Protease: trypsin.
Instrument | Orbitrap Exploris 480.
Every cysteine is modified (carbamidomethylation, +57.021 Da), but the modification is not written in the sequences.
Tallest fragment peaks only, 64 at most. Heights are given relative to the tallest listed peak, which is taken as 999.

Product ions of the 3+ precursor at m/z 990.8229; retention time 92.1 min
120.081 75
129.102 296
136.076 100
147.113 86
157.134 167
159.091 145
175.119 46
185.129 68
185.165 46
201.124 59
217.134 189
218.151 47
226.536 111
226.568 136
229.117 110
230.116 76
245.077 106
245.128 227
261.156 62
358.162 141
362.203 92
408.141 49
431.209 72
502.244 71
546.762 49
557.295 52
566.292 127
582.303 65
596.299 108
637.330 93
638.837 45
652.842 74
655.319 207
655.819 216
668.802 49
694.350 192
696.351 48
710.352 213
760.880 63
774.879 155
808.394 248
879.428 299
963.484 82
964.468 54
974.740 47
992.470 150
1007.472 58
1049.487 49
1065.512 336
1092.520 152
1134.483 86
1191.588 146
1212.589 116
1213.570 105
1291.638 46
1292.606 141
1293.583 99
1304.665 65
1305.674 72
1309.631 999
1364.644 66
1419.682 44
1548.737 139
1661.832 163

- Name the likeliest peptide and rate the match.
  1. ALKDEKDYEVLDEIPFWANGAGFTNK 99%

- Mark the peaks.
  1309.631: y12+
1065.512: y10+
879.428: y9+
129.102: y1-H2O+
808.394: y8+
245.128: PF internal
655.819: y12++ isotope
710.352: b12++
655.319: y12++
694.350: y7+
217.134: PF-CO internal
157.134: a2+
1661.832: b14+
774.879: b13++
1092.520: b9+
1191.588: b10+
159.091: immonium W
358.162: LDE internal
1292.606: y12-NH3+
1548.737: b13+
566.292: y5+
1212.589: y11+
229.117: EV internal
596.299: b10++
245.077: DE internal
136.076: immonium Y
637.330: y6+
362.203: y3+
147.113: y1+
963.484: b8+
120.081: immonium F
652.842: b11++
1305.674: b11+ isotope
431.209: y9-H2O++
502.244: PFWA internal
185.129: b2+
1304.665: b11+
261.156: y2+
201.124: EV-CO internal
557.295: b5+
546.762: b9++
408.141: DYE internal

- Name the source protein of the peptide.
  Dipeptidyl aminopeptidase/acylaminoacyl peptidase (Ferpe_1527, H9UDK2), residues 156 to 181.

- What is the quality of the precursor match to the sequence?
  Taking 990.8222 as the calculated m/z, the error equals +0.7 ppm.

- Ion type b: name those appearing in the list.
  b2, b5, b8, b9, b10, b11, b12, b13 and b14.

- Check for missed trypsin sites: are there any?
  Yes; the enzyme missed 2, after K3 and K6.